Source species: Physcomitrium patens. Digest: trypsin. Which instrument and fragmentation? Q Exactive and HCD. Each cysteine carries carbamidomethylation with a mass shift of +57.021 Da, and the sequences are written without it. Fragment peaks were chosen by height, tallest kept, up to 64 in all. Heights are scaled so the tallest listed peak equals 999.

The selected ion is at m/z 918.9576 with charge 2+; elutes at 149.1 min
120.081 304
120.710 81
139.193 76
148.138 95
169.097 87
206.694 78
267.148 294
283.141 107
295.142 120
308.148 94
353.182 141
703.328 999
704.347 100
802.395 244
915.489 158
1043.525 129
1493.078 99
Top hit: FFEEQLQIVPTDENK
How sure: 90%
PTMs: none | Formula: C83H125N19O28 | Calculated mass: 1835.8941 Da | Backbone bonds with an ion: 5 of 14 | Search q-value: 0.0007 | Protein match: ABC transporter domain-containing protein (LOC112291235, A9T1J1) | Residues: 801-815 | Residues the ladder does not order: E3-L6, P10-K15
Annotated peaks:
120.081 304 immonium F
120.710 81 unassigned
139.193 76 unassigned
148.138 95 unassigned
169.097 87 unassigned
206.694 78 unassigned
267.148 294 a(2)
283.141 107 unassigned
295.142 120 b(2)
308.148 94 unassigned
353.182 141 unassigned
703.328 999 y(6)
704.347 100 unassigned
802.395 244 y(7)
915.489 158 y(8)
1043.525 129 y(9)
1493.078 99 unassigned